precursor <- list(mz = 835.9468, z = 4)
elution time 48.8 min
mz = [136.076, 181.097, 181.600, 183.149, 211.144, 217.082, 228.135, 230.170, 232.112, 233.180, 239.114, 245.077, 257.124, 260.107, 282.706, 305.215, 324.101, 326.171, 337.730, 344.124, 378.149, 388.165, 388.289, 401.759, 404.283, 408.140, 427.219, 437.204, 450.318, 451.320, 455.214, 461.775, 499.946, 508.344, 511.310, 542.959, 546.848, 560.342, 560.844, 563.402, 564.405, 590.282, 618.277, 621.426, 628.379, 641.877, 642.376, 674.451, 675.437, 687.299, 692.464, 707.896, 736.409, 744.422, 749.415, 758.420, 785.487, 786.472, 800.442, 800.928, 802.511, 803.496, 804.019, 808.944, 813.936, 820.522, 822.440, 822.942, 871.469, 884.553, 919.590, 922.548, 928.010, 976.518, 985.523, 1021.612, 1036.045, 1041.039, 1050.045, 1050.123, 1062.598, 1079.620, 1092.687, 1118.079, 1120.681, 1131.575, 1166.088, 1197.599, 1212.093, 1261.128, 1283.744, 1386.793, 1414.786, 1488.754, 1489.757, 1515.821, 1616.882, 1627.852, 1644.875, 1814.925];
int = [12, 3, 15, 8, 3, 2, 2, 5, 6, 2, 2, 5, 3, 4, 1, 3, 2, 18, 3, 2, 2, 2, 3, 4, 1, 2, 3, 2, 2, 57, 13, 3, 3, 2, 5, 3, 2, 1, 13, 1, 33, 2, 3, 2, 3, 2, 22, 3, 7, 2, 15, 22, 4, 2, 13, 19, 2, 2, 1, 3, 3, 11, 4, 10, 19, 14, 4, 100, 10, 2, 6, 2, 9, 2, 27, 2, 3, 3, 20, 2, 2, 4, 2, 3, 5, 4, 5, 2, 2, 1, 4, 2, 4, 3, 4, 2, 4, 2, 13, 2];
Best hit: K(+304.21)RGFEVVYMTEPIDEYC(+57.02)VQQLK(+304.21)
Chance of being right: 70%
Lower-ranked matches: (+304.21)-KRGFEVVYMTEPIDEYC(+57.02)VQQLK(+304.21) [30%]
Protein: Heat shock protein HSP 90-beta (Hsp90ab1, P11499)
Residues: 505-526
Measured neutral mass: 3339.758 Da
Peaks accounted for for the first candidate:
b11^2+	822.94
y1	451.32
y2	564.41
b14^2+	985.52
b9^2+	707.90
b8^2+	642.38
b15^2+	1050.05
b11-H2O^2+	813.94
b10^2+	758.42
int(PID)	326.17
y3	692.46
y4	820.52
int(EPID)	455.21
b7^2+	560.84
b11	1644.88
b10-H2O^2+	749.42
imm Y	136.08
y4-NH3	803.50
b12^2+	871.47
b13^2+	928.01
int(PI-CO)	183.15
y3-NH3	675.44
int(C(+57.02)V-CO)	232.11
y5	919.59
b7	1120.68
int(DE)	245.08
b6^2+	511.31
y6	1079.62
b16^2+	1131.58
b9	1414.79
int(C(+57.02)V)	260.11
b8	1283.74
a11	1616.88
int(PI)	211.14
intact tag	305.22
int(QQ)	257.12
y4-H2O	802.51
b15-H2O^2+	1041.04
y3-H2O	674.45
b5^2+	461.78
int(PIDEY)	618.28
a7	1092.69
int(DE-CO)	217.08
int(YC(+57.02))	324.10
b14-H2O^2+	976.52
b6	1021.61
b11-NH3	1627.85
int(C(+57.02)VQ)	388.17
b10	1515.82
int(DEY)	408.14
a9	1386.79
int(VQ)	228.14
b5	922.55
y6-NH3	1062.60
b18^2+	1261.13
y2^2+	282.71

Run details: The sample material stems from Mus musculus. The sample: multiplex: pooled TMTpro-16plex channels of mixed experimental conditions. Enzymatic digestion was performed using trypsin. Instrument used: Orbitrap Eclipse. Fragmentation used: HCD.